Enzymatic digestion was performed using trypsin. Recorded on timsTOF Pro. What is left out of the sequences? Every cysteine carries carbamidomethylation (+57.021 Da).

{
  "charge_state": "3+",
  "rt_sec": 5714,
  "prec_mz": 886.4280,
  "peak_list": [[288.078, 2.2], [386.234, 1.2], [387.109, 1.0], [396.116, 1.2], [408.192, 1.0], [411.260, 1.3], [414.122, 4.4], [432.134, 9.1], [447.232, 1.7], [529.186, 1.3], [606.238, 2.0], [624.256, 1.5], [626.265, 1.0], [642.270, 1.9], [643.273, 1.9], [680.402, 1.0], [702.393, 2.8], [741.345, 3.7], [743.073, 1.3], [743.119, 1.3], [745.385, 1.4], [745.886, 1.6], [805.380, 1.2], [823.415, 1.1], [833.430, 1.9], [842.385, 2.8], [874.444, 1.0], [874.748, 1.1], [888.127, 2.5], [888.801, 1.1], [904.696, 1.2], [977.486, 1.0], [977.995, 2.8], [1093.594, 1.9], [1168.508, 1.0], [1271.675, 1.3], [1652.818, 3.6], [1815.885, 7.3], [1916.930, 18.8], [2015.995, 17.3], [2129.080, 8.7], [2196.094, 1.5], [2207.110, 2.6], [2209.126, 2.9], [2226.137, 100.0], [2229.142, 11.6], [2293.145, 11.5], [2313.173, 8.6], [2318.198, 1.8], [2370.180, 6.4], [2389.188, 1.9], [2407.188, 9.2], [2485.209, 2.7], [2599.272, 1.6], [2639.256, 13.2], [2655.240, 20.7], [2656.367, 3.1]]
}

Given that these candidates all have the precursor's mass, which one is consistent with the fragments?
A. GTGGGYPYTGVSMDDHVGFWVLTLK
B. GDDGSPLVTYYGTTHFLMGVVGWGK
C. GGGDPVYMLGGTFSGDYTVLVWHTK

The peptide is GDDGSPLVTYYGTTHFLMGVVGWGK (B).

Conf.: very strong, 99%
Explained peaks:
- y4, 447.232
- y7, 702.393
- y8, 833.430
- y10, 1093.594
- y14 2+, 745.385
- y15, 1652.818
- y16, 1815.885
- y17, 1916.930
- y18, 2015.995
- y19, 2129.080
- y20, 2226.137
- y21, 2313.173
- y22, 2370.180
- y23, 2485.209
- b3, 288.078
- b5, 432.134
- b6, 529.186
- b7, 642.270
- b8, 741.345
- b9, 842.385
- b11, 1168.508
- y20-NH3, 2209.126
- b5-H2O, 414.122
- b7-H2O, 624.256
- internal PLVT, 411.260
- y14 2+ isotope, 745.886